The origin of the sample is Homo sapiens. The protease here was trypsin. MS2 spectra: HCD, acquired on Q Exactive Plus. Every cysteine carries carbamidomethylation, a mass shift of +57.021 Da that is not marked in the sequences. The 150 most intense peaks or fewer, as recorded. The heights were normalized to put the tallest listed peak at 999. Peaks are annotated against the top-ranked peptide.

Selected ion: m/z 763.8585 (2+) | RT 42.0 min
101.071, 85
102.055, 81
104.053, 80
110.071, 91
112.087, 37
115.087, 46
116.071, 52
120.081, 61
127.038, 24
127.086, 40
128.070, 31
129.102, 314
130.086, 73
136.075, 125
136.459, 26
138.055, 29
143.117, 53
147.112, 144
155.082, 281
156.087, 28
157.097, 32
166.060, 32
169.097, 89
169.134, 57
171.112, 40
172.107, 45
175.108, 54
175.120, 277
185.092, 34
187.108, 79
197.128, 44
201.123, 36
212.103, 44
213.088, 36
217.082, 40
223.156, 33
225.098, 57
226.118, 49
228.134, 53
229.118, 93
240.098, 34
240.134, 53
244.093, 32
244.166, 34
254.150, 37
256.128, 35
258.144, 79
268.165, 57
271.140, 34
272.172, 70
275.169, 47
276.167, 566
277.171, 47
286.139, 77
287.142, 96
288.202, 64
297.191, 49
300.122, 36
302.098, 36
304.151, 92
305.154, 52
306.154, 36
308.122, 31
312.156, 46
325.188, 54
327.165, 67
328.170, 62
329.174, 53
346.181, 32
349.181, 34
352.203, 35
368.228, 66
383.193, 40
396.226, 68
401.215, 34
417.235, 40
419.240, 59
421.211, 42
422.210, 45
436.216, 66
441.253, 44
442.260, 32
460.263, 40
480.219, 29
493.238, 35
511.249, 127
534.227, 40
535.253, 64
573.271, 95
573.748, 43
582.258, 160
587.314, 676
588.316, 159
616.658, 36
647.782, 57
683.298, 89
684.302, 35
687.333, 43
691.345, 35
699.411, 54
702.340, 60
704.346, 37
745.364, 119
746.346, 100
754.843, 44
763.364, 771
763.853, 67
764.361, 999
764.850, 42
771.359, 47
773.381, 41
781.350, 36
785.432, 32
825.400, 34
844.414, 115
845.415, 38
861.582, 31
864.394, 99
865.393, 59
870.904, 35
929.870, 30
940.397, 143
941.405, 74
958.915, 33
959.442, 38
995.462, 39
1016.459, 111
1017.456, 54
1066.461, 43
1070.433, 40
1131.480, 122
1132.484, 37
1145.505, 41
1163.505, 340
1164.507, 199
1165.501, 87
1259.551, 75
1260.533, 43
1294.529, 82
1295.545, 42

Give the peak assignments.
175.120 -> y1, 276.167 -> y2, 587.314 -> y5, 702.340 -> y6, 773.381 -> y7, 844.414 -> y8, 959.442 -> y9, 480.219 -> y9++, 1016.459 -> y10, 1131.480 -> y11, 1259.551 -> y13, 155.082 -> b2, 268.165 -> b3, 325.188 -> b4, 396.226 -> b5, 511.249 -> b6, 683.298 -> b8, 940.397 -> b11, 493.238 -> b6-H2O, 127.086 -> a2, 297.191 -> a4, 368.228 -> a5, 754.843 -> p-H2O++, 763.853 -> p++, 228.134 -> int(GLG), 244.093 -> int(GAD), 312.156 -> int(DPV), 383.193 -> int(ADPV), 112.087 -> imm(R-NH3), 156.087 -> b2 iso1, 277.171 -> y2 iso1, 588.316 -> y5 iso1, 684.302 -> b8 iso1, 845.415 -> y8 iso1, 941.405 -> b11 iso1, 1017.456 -> y10 iso1, 1132.484 -> y11 iso1

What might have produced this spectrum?
* PGLGADGDAADPVDTR - 99%

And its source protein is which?
Protein FAM193A (FAM193A, P78312), residues 997 to 1012.

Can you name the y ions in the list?
y1, y2, y5, y6, y7, y8, y9, y10, y11 and y13.

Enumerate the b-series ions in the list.
b2, b3, b4, b5, b6, b8 and b11.

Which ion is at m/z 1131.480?
m/z 1131.480 is identified as y11, representing the last 11 residues (DGDAADPVDTR), charge 1+.